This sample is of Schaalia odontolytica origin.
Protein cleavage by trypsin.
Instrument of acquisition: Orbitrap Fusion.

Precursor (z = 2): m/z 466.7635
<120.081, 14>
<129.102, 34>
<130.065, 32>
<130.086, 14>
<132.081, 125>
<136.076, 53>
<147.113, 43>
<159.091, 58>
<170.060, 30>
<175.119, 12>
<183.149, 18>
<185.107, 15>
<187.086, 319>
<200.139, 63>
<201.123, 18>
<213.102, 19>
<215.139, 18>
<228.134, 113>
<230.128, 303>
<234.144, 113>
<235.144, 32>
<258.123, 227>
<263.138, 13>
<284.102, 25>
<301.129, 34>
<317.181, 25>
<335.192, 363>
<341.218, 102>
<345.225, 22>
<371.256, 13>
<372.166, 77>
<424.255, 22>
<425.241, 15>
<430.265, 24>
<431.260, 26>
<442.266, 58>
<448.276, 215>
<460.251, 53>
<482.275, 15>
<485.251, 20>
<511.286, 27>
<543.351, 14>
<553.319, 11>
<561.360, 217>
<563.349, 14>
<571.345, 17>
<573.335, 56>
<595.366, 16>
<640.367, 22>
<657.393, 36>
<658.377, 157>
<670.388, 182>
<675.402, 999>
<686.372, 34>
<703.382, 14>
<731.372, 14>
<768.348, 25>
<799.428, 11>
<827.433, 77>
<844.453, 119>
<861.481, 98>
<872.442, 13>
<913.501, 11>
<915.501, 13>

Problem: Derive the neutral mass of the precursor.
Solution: Neutral mass: 931.512 Da; formula: (m/z − 1.00728) × 2.

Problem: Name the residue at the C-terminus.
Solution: Lysine, K.

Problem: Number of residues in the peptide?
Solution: It contains 8 residues.

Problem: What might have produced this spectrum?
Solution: AWNLITSK
Confidence: very high
Not ruled out: nothing close

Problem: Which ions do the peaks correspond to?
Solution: {"147.11": "y1", "234.14": "y2", "335.19": "y3", "448.28": "y4", "561.36": "y5", "675.40": "y6", "861.48": "y7", "258.12": "b2", "372.17": "b3", "485.25": "b4", "129.10": "y1-H2O", "130.09": "y1-NH3", "317.18": "y3-H2O", "430.27": "y4-H2O", "543.35": "y5-H2O", "657.39": "y6-H2O", "658.38": "y6-NH3", "844.45": "y7-NH3", "230.13": "a2", "200.14": "internal NL-CO", "215.14": "internal IT", "228.13": "internal NL", "301.13": "internal WN", "341.22": "internal NLI", "442.27": "internal NLIT", "159.09": "imm(W)"}

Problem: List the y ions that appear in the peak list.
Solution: y1, y2, y3, y4, y5, y6 and y7.

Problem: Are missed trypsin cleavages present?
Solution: Missed cleavages: none.

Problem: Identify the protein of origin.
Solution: ABC transporter substrate-binding protein (APY09_03500, A0A0V8RZI8), residues 119 to 126; number of other genes with the same peptide: 2.

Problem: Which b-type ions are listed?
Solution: b2, b3 and b4.